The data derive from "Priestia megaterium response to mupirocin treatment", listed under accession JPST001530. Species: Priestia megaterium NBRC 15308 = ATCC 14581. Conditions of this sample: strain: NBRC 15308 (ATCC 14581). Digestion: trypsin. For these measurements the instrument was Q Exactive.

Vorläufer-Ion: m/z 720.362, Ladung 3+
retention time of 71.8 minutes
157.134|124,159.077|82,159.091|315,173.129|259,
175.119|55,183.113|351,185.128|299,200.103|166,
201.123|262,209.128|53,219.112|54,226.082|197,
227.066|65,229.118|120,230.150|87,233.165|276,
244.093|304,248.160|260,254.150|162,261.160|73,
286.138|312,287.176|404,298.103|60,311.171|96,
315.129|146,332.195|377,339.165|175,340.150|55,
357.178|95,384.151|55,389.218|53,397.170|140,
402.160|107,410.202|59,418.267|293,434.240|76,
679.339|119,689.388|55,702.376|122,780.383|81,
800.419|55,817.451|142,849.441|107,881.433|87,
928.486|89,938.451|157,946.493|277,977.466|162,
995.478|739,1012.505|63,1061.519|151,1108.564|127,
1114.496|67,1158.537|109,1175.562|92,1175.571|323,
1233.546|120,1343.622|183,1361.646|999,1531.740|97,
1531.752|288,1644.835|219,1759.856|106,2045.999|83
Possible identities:
#1 ISAQDLGIWNDEQRDGLTK (0.99)
Chemical formula: C92H147N27O33; Intensity explained: 55%; Observed mass: 2158.064 Da
Matched peaks: 248.160 (y_2); 418.267 (y_4); 689.388 (y_6); 817.451 (y_7); 946.493 (y_8); 1061.519 (y_9); 1175.562 (y_10); 1361.646 (y_11); 1531.752 (y_13); 1644.835 (y_14); 1759.856 (y_15); 2045.999 (y_18); 201.123 (b_2); 230.150 (y_2-H2O); 800.419 (y_7-NH3); 928.486 (y_8-H2O); 1158.537 (y_10-NH3); 1343.622 (y_11-H2O); 183.113 (b_2-H2O); 254.150 (b_3-H2O); 173.129 (a_2); 159.077 (internal-SA); 200.103 (internal-AQ); 229.118 (internal-DL); 244.093 (internal-QD); 286.138 (internal-DLG); 315.129 (internal-AQD); 357.178 (internal-QDL); 402.160 (internal-SAQD); 159.091 (immonium W)
Apparently also in the isolation window: IAFLGGTTGSTTWK, 2+, precursor 720.38. Ions: 185.128 (b_2); 332.195 (b_3); 434.240 (y_3); 679.339 (y_6); 780.383 (y_7); 881.433 (y_8); 938.451 (y_9); 995.478 (y_10); 1108.564 (y_11)